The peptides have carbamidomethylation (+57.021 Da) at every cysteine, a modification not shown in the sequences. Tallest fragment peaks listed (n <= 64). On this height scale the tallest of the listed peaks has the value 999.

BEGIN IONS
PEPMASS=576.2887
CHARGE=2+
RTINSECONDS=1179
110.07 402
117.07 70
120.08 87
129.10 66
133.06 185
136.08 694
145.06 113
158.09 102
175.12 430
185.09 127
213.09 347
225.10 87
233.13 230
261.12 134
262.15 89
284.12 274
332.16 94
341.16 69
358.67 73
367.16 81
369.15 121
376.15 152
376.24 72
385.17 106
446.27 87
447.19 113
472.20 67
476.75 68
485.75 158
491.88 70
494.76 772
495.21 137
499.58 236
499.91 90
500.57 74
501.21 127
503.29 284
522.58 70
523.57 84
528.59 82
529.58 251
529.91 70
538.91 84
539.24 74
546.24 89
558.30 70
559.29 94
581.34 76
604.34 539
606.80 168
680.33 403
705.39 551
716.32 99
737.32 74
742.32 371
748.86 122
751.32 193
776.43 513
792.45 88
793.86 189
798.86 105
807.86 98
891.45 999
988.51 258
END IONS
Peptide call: YPDATTGTAVR
How sure: very strong, 99%
PTMs: none | Formula: C49H78N14O18 | Precursor error: +0.9 ppm | Matched intensity: 56% | Bond coverage: 8 of 10 | Precursor neutral mass: 1150.563 Da | Residues whose order the peaks leave open: T8-V10
Peak labels: 175.12 -> y1+, 446.27 -> y4+, 503.29 -> y5+, 604.34 -> y6+, 705.39 -> y7+, 776.43 -> y8+, 891.45 -> y9+, 988.51 -> y10+, 494.76 -> y10++, 261.12 -> b2+, 376.15 -> b3+, 447.19 -> b4+, 158.09 -> y1-NH3+, 485.75 -> y10-H2O++, 233.13 -> a2+, 185.09 -> int. PD-CO, 213.09 -> int. PD, 284.12 -> int. PDA, 385.17 -> int. PDAT, 136.08 -> imm(Y)

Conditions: Species in the dataset: Homo sapiens and Mycobacterium tuberculosis H37Rv. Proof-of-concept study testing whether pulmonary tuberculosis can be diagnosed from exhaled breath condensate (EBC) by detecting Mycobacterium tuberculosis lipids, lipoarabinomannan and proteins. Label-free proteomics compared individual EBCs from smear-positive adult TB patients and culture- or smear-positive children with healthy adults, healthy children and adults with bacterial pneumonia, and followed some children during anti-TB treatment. EBC lyophilised; 35 µg protein in 5% SDS, TCEP/chloroacetamide, S-Trap trypsin digestion; nanoLC C18 50 cm, 60 min gradient, Q Exactive HF-X DDA top12 HCD; Mascot search against human and M. tuberculosis H37Rv. The peptides result from digestion with trypsin. The peptides were measured on Q Exactive HF-X.